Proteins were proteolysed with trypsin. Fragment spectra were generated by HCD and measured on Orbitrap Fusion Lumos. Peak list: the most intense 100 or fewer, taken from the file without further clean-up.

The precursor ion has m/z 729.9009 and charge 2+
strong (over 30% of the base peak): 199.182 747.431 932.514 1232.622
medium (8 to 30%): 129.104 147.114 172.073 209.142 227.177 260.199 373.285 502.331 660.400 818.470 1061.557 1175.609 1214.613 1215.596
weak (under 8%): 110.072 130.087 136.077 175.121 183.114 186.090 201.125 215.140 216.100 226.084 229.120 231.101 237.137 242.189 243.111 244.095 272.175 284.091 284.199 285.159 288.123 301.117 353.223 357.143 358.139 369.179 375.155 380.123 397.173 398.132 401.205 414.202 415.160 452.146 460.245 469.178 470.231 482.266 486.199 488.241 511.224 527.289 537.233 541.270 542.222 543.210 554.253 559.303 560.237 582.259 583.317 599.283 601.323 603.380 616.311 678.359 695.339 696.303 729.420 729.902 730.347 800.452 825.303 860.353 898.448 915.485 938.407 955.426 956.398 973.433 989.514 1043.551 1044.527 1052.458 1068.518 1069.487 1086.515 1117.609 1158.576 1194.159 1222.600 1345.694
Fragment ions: y1 +K (147.114); y2 +L (260.199); y3 +I (373.285); y4 +E (502.331); y5 +T (603.380); y6 +G (660.400); y7 +S (747.431); y8 +A (818.470); y9 +N (932.514); y10 +E (1061.557); y11 +N (1175.609); y12 +G (1232.622); b2 +II (227.177); b3 +G (284.199); b5 +NE (527.289); b11 (1086.515); y1-H2O (129.104); y1-NH3 (130.087); y2-H2O (242.189); y8-H2O (800.452); y9-NH3 (915.485); y10-H2O (1043.551); y10-NH3 (1044.527); y11-NH3 (1158.576); y12-H2O (1214.613); y12-NH3 (1215.596); b7-NH3 (695.339); b11-NH3 (1069.487); a2 (199.182); precursor++ (729.902); int(GN) (172.073); int(NA) (186.090); int(ASG) (216.100); int(NE-H2O) (226.084); int(TE) (231.101); int(NE) (244.095); int(IGN) (285.159); int(GTE) (288.123); int(GNE) (301.117); int(NEN) (358.139); int(SGTE) (375.155); int(GTEI) (401.205); int(IGNE) (414.202); int(GNEN) (415.160)
ID: IIGNENASGTEILK
Probability correct: 99%
Also possible: nothing close
PTMs: none; Formula: C62H107N17O23; Backbone bonds with an ion: 12 of 13; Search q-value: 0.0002